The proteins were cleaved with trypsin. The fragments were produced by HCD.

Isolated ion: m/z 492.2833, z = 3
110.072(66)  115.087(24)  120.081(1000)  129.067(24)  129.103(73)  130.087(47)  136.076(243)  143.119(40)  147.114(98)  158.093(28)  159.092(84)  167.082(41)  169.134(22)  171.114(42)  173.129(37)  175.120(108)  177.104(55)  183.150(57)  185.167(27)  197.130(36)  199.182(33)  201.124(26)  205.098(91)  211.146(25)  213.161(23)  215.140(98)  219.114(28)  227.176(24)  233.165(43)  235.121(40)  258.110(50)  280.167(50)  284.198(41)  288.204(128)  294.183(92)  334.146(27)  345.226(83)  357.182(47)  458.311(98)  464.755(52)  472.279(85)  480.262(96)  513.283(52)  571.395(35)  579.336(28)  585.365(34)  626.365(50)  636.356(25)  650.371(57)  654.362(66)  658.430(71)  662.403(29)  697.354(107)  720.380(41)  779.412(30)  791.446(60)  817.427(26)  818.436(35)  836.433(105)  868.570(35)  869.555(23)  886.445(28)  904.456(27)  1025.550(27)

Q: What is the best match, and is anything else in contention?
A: EARPSLYSLIGLR [99%]

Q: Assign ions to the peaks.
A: Imm-Y = 136.076, y1-NH3 = 158.093, y1 = 175.120, b4-NH3++ = 219.114, internal-LIG = 284.198, y2 = 288.204, y3 = 345.226, y4 = 458.311, y5 = 571.395, a6 = 626.365, b6-H2O = 636.356, b6 = 654.362, y6 = 658.430, b7 = 817.427, b8-H2O = 886.445, b8 = 904.456
Probable second peptide in the scan: FGEAVWFK, charge 2, m/z 492.25; its peaks: y1 = 147.114, b2 = 205.098, y2 = 294.183, y3 = 480.262, y5 = 650.371, y6 = 779.412, y7 = 836.433